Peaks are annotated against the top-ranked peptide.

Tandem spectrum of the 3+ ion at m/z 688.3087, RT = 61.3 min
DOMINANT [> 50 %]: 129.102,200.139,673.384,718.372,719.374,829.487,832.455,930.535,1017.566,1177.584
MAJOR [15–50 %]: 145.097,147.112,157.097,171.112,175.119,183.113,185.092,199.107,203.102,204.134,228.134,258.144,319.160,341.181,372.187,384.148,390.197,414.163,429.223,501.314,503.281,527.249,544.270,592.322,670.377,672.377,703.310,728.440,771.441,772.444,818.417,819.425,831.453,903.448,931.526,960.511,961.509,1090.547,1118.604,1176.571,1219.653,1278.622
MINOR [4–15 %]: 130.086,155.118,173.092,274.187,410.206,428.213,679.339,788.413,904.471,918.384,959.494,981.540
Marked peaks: y1 +K = 147.112, y2 +G = 204.134, y3 +D = 319.160, y4 +A = 390.197, y5 +L = 503.281, y7 +GI = 673.384, y8 +D = 788.413, y9 +D = 903.448, y17(2+) = 918.384, b2 +NL = 228.134, y1-18 = 129.102, y1-17 = 130.086, y4-18 = 372.187, a2 = 200.139
Sequence: NLDTNKDDEDDDGILADGK (0.99)
Mods: none
Monoisotopic mass: 2061.8975 Da
Precursor error: +3.3 ppm
Share of listed intensity explained: 27%
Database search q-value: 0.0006
Cleavage: one end was not made by the enzyme
Residues whose order the peaks leave open: N1-L2, D3-D10, G13-I14

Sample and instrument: Proteolysis was carried out with trypsin. The method of fragmentation was HCD.